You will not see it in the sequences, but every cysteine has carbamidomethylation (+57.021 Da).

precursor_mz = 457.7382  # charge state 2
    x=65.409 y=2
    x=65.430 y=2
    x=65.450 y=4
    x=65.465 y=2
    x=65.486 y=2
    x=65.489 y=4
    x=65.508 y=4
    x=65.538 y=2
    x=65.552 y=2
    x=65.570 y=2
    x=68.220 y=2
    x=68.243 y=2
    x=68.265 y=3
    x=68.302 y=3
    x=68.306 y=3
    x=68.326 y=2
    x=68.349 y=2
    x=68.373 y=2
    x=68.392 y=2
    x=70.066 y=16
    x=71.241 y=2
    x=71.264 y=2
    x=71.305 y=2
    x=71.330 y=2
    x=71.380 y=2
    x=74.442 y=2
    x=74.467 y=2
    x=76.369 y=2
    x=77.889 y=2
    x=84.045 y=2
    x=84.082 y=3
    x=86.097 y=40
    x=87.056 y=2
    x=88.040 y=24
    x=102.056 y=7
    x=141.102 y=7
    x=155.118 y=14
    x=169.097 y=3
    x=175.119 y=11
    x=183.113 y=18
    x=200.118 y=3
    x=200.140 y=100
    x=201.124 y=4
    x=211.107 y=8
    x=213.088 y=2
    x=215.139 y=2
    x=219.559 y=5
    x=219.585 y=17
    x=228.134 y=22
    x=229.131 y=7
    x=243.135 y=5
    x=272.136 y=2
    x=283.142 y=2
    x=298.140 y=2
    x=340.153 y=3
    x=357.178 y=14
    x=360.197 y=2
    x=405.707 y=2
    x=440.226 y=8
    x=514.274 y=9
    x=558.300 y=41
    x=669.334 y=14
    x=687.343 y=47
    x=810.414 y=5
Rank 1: NLETPANR
Match probability: 99%
Mods: none
Calculated monoisotopic mass: 913.4617 Da
Intensity explained: 68%
Cleavages seen: 5 of 7
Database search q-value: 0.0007
From protein: Glutamine synthetase 1, mitochondrial (Gs1, P20477)
Protein positions: 54-61
Organism: Drosophila melanogaster
Residues the ladder does not order: N1-L2, A6-N7
Peak labels:
  70.066 immonium P
  84.045 immonium E-H2O
  86.097 immonium L/I
  87.056 a1+
  102.056 immonium E
  141.102 int(PA-CO)
  169.097 int(PA)
  175.119 y1+
  200.140 a2+
  211.107 b2-NH3+
  215.139 int(LE-CO)
  228.134 b2+
  229.131 y4++
  243.135 int(LE)
  272.136 y2-NH3+
  283.142 int(PAN)
  340.153 b3-NH3+
  357.178 b3+
  360.197 y3+
  440.226 y4-NH3+
  558.300 y5+
  669.334 y6-H2O+
  687.343 y6+

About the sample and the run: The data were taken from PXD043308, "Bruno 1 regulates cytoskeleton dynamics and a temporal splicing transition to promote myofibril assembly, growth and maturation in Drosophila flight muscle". The analysed material came from Drosophila melanogaster. The sample: material: flight muscle. The digesting enzyme was trypsin. The fragmentation method was HCD, and the measurements were made on Q Exactive HF.